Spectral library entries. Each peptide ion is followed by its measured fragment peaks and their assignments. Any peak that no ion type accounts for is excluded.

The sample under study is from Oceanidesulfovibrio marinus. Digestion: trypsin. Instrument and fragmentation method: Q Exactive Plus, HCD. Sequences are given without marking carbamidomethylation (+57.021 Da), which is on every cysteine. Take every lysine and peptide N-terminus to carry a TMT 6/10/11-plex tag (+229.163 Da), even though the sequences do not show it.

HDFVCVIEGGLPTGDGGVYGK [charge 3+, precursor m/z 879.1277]
199.107 12 int PT
230.170 22 whole tag
300.155 11 int IEG
357.176 12 int IEGG
371.155 27 int PTGD
376.275 21 y1
433.296 51 y2
444.715 77 b5++
482.255 12 b2
494.249 89 b6++
550.791 32 b7++
581.308 11 y10-H2O++
590.314 85 y10++
596.360 84 y3
615.312 26 b8++
629.324 12 b3
643.823 27 b9++
672.334 24 b10++
695.430 11 y4
728.392 25 b4
752.450 11 y5
809.472 41 y6
888.422 20 b5
981.520 22 y8
987.491 42 b6
1100.575 16 b7
1179.619 100 y10
1229.617 11 b8
1343.661 20 b10
1456.745 23 b11
Reliability: firm